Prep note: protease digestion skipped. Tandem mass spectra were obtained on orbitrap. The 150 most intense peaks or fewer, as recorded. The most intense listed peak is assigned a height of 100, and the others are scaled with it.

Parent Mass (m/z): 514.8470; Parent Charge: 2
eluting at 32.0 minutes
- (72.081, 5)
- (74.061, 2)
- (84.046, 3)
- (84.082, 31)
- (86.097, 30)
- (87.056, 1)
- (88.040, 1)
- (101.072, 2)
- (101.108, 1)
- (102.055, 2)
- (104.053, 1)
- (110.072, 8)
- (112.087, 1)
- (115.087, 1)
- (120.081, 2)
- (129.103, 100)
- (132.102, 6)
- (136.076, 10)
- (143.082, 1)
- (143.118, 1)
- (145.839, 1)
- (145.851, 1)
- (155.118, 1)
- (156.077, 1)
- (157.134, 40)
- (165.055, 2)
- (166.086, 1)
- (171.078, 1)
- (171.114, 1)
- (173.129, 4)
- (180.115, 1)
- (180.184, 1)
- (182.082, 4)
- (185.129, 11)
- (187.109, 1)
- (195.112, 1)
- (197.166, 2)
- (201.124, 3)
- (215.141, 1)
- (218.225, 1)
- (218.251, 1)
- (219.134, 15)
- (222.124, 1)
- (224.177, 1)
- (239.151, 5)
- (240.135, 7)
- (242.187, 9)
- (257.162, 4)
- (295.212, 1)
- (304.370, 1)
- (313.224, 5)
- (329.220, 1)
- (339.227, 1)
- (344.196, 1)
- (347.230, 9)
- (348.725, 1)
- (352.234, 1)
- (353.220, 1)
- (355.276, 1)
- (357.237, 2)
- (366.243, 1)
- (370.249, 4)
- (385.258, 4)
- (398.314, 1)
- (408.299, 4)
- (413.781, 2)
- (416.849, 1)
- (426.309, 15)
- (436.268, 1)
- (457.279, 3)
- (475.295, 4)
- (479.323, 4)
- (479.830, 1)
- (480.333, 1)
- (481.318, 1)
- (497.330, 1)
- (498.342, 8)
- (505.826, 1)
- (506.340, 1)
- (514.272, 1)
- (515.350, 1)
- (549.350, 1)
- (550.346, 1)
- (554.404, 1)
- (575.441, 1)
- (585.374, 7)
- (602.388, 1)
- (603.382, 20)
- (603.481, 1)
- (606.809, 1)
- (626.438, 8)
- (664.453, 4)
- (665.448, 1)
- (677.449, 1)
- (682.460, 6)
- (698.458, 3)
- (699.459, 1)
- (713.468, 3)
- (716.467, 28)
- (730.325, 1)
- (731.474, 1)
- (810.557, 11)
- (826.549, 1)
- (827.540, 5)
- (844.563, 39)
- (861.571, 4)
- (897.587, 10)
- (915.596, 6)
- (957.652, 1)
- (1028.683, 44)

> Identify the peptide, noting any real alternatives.
ALKLKQSLK (firm)

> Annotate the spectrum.
129.103 y(1)-H2O, 1028.683 p, 157.134 a(2), 844.563 y(7), 84.082 imm(K-NH3), 86.097 imm(L/I), 716.467 y(6), 603.382 y(5), 426.309 b(4), 185.129 b(2), 347.230 y(3), 242.187 y(2)-H2O, 498.342 int KLKQ, 585.374 y(5)-H2O, 682.460 b(6), 827.540 y(7)-NH3, 313.224 b(3), 173.129 int SL-CO, 408.299 b(4)-H2O, 664.453 b(6)-H2O, 479.323 y(8)^2+, 257.162 int KQ, 84.046 imm(Q-NH3), 201.124 int SL, 457.279 y(4)-H2O, 698.458 y(6)-H2O, 413.781 y(7)-H2O^2+, 101.072 imm(Q), 101.108 imm(K), 554.404 b(5), 957.652 y(8), 344.196 int KQS, 826.549 y(7)-H2O, 398.314 a(4), 329.220 y(3)-H2O, 295.212 b(3)-H2O, 699.459 y(6)-H2O 13C